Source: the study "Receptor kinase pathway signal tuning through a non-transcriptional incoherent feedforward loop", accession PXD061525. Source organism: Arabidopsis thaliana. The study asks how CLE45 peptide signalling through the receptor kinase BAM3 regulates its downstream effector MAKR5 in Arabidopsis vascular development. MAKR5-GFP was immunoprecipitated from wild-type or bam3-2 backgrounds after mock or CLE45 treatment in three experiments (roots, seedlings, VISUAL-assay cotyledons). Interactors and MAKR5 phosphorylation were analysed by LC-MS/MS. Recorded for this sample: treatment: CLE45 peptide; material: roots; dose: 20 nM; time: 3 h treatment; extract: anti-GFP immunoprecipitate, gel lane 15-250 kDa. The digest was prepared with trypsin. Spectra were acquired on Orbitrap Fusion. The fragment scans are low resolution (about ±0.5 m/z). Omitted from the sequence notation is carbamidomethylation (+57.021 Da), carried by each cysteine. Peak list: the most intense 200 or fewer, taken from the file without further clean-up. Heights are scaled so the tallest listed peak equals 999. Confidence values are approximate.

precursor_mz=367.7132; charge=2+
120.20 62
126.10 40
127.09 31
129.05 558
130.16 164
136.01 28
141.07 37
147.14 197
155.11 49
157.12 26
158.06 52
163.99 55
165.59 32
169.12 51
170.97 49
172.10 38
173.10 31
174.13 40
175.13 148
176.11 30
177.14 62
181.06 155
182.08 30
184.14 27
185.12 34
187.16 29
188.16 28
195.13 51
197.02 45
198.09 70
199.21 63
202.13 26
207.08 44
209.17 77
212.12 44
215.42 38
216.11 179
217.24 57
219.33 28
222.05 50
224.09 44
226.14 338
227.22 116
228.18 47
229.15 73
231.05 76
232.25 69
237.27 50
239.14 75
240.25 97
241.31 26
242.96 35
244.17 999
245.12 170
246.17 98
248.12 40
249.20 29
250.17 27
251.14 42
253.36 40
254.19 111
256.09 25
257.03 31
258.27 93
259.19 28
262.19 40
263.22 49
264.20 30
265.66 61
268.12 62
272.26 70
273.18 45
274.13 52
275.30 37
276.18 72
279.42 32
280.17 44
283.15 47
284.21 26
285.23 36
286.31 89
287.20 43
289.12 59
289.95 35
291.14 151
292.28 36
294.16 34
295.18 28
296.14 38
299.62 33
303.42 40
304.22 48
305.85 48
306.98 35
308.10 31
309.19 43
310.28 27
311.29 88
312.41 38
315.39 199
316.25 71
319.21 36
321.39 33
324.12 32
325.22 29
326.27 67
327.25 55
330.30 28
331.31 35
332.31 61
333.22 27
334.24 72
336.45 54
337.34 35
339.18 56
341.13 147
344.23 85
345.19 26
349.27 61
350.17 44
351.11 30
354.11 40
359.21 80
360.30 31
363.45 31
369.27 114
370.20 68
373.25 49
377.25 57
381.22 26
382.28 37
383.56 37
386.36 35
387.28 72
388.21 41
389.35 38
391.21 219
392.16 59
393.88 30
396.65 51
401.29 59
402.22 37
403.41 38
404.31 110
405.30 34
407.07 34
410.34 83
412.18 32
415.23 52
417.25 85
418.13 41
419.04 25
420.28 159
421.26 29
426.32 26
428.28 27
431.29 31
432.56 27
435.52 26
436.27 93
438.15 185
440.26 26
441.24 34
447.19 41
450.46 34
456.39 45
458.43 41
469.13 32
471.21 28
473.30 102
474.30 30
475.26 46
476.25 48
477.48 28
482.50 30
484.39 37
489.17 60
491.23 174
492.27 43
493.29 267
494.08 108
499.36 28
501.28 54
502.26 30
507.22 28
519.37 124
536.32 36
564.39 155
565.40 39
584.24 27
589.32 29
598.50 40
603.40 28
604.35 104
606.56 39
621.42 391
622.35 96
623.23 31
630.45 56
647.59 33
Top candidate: AGSKFPK, very high
Modifications: none
Chemical formula: C34H55N9O9
Calculated mass: 733.4123 Da
Precursor error: -0.6 ppm
Bond coverage: 5 of 6
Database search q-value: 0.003
Order not shown by the fragments: A1-G2
Peak annotations:
| m/z | ion |
|---|---|
| 244.17 | y2 |
| 129.05 | b2 |
| 226.14 | y2-H2O |
| 391.21 | y3 |
| 147.14 | y1 |
| 216.11 | b3 |
| 491.23 | b5 |
| 519.37 | y4 |
| 473.30 | b5-H2O |
| 344.23 | b4 |
| 392.16 | y3 M+1 |
| 492.27 | b5 M+1 |